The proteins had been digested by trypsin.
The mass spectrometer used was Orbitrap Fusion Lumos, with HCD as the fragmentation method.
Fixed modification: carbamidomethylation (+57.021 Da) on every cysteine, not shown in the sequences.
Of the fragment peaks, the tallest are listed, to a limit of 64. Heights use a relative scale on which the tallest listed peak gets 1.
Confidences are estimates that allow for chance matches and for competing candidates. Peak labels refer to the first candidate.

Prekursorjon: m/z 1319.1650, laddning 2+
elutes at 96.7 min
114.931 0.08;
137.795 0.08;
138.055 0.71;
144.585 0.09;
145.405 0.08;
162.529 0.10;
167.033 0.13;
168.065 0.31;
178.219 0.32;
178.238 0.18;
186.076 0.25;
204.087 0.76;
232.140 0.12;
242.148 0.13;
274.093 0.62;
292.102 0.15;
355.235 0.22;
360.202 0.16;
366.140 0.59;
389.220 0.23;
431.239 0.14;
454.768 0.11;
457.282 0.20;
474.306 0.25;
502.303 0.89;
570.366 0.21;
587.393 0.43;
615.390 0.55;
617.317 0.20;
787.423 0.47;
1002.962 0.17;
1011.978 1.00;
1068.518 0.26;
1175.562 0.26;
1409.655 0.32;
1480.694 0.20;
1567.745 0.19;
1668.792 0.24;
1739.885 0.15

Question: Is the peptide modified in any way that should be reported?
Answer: Nope.

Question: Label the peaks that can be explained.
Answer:
| m/z | ion |
|---|---|
| 232.140 | y2 |
| 355.235 | internal LGAL |
| 360.202 | y3 |
| 389.220 | internal FLGA |
| 431.239 | y4 |
| 474.306 | a5 |
| 502.303 | b5 |
| 587.393 | a6 |
| 615.390 | b6 |
| 617.317 | y5 |
| 787.423 | y7 |
| 1002.962 | y19-18^2+ |
| 1011.978 | y19^2+ |
| 1068.518 | y20^2+ |
| 1175.562 | y10 |
| 1409.655 | y12 |
| 1480.694 | y13 |
| 1567.745 | y14 |
| 1668.792 | y15 |

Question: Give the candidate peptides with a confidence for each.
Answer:
1. LFLGALPGEATSASFCLDGLWAQGR - 0.99